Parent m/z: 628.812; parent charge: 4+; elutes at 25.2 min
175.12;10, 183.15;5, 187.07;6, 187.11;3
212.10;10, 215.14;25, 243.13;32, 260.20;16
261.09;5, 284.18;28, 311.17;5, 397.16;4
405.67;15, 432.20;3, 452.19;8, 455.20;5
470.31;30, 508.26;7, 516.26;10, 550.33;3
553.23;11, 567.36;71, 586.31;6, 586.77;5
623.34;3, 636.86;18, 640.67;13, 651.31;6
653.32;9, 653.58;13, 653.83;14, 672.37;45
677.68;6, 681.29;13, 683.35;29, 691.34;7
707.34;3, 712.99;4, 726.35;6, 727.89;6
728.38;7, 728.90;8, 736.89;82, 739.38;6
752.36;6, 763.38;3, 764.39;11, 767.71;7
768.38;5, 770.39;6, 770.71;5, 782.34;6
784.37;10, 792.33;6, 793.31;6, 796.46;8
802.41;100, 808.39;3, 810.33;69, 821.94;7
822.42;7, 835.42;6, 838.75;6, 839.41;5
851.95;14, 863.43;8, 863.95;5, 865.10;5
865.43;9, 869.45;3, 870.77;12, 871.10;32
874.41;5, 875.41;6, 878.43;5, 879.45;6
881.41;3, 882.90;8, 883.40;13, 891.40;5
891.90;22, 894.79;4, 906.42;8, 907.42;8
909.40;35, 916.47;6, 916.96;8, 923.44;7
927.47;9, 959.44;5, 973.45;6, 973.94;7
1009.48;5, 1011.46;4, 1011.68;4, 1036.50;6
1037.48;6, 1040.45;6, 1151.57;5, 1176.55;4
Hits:
1. DAQHTQEVMEALRESGYPPRVV (99%)
PTMs: none | Elemental formula: C107H170N32O36S | Monoisotopic mass: 2511.2176 Da | Backbone bonds with an ion: 12 of 21 | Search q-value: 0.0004 | Source protein: L-threonine dehydratase catabolic TdcB (CCNA_03750, A0A0H3CE74) | Protein positions: 379-400 | Organism: Caulobacter vibrioides | Observed mass: 2511.219 Da | Residues the ladder does not order: D1-A2, Q3-H4, L12-G16, P19-V22
Peak labels: 470.31 -> y4; 567.36 -> y5; 284.18 -> y5++; 636.86 -> y11++; 672.37 -> y12++; 736.89 -> y13++; 802.41 -> y14++; 851.95 -> y15++; 916.47 -> y16++; 187.07 -> b2; 452.19 -> b4; 553.23 -> b5; 681.29 -> b6; 810.33 -> b7; 405.67 -> b7++; 909.40 -> b8; 455.20 -> b8++; 891.90 -> b16++; 550.33 -> y5-NH3; 727.89 -> y13-H2O++; 728.38 -> y13-NH3++; 792.33 -> b7-H2O; 793.31 -> b7-NH3; 397.16 -> b7-NH3++; 891.40 -> b8-H2O; 882.90 -> b16-H2O++; 782.34 -> a7; 881.41 -> a8; 261.09 -> internal ME; 883.40 -> b16-H2O++ isotope; 916.96 -> y16++ isotope

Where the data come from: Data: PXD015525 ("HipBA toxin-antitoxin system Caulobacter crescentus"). organism=Caulobacter vibrioides NA1000. Sample conditions: strain: NA1000; material: cells; genotype: wild type; time: exponential phase; medium: PYE; extract: SCX fraction, IMAC phosphopeptide enrichment. Cleaved with trypsin. The mass spectrometer used was Q Exactive, with HCD as the fragmentation method.